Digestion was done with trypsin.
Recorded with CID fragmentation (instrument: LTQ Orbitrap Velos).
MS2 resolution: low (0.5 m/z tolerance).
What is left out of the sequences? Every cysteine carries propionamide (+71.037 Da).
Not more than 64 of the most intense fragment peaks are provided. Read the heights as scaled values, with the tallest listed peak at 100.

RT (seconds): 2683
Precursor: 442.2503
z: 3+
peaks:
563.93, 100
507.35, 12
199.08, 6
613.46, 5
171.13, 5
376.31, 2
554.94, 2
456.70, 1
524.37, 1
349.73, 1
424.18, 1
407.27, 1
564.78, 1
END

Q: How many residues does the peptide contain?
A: 11 residues in total.

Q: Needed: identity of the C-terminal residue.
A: Arginine, i.e. R.

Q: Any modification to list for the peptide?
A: Nope.

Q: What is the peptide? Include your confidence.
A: VVITVDGFYRR
Posterior probability: 0.99

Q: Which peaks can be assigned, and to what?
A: 563.93 (y9^2), 507.35 (y8^2), 199.08 (b2), 613.46 (y10^2), 171.13 (a2), 376.31 (y9^3)